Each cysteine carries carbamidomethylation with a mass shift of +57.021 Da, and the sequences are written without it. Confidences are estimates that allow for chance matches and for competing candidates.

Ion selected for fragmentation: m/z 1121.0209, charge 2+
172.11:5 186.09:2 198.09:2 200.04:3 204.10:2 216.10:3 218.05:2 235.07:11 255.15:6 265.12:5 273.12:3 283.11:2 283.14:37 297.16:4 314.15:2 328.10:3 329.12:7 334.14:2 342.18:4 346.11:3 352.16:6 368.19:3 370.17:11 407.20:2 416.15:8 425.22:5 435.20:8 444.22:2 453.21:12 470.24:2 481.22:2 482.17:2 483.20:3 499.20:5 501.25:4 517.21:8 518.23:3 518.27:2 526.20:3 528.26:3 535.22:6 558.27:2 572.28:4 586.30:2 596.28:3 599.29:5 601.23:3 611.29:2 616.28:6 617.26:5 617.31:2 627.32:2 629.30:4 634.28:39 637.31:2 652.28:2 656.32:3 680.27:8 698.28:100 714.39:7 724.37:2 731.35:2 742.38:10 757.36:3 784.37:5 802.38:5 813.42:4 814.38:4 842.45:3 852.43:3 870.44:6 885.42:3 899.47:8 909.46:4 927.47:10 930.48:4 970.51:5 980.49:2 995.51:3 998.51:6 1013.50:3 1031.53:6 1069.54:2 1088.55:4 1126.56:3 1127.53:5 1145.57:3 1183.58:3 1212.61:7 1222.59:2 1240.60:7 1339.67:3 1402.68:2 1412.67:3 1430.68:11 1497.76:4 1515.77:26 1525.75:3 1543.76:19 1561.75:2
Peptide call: FGVGGGAAGGAKTGGGGGGGIPGQSM[Oxidation]Y
Match confidence: near certain
Modified residues: oxidation on M26; Elemental formula: C94H145N29O33S; Precursor mass error: -0.3 ppm; Matched intensity: 55%; Bond coverage: 12 of 26; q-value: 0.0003; Protein's organism: Caenorhabditis elegans; Order not fixed by the main ion series: F1-A8, G23-Q24, M26-Y27
What each peak is:
int(GGA) 186.09
int(TGG-18) 198.09
int(TGG) 216.10
y2-64 265.12
int(GQS) 273.12
int(PGQ) 283.14
y2 329.12
int(PGQS) 370.17
y3 416.15
int(PGQSM[Oxidation]) 517.21
y4-18 526.20
b7-18 528.26
b8-18 599.29
y5 601.23
b8 617.31
y6-64 634.28
b9-18 656.32
y6-18 680.27
y6 698.28
b10 731.35
b11 802.38
b12 930.48
b13 1031.53
b14 1088.55
b15 1145.57
a20 1402.68
b20-18 1412.67
b20 1430.68
a21 1515.77
b21-18 1525.75
b21 1543.76

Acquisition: In terms of species, the sample is from Caenorhabditis elegans. The sample: strain: syp-4::ha(ie29); gfp::cosa-1(meIs8); genotype: HA-tagged SYP-4, GFP-tagged COSA-1; material: meiotic nuclei from germline; time: young adult (48 hours after L1); medium: peptone-enriched nematode growth medium with E. coli OP50; treatment: bait: anti-HA antibody (SYP-4::HA); extract: anti-HA immunoprecipitation, in-gel digestion. The protein sample was treated with chymotrypsin for digestion.